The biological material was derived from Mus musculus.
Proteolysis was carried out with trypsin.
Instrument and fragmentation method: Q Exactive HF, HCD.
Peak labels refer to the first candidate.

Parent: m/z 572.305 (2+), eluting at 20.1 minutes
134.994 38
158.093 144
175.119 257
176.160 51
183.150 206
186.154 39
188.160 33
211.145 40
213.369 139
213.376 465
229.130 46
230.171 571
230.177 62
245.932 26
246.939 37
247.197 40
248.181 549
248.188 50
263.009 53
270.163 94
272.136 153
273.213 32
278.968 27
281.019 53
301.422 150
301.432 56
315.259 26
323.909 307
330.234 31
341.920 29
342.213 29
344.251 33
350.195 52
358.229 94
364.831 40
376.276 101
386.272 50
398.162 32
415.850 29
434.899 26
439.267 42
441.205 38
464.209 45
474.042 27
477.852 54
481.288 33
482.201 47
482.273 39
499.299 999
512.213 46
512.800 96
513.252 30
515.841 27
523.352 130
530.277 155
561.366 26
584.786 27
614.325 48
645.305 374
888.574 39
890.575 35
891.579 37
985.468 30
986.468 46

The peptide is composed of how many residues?
Residue count: 9.

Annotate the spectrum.
  175.119 y1
  499.299 y5
  614.325 y6
  358.229 b1
  530.277 b3
  645.305 b4
  158.093 y1-NH3
  272.136 y3-NH3
  482.273 y5-NH3
  513.252 b3-NH3
  330.234 a1
  230.171 whole tag

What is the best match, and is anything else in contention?
[TMT6plex]-QGDDPIGGR
How sure: strong

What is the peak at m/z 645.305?
The annotation at m/z 645.305 is b4, which stands for the first 4 residues (QGDD), charge 1+.

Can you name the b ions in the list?
b1, b3 and b4.

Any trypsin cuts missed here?
There are none.

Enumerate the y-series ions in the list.
y1, y5 and y6.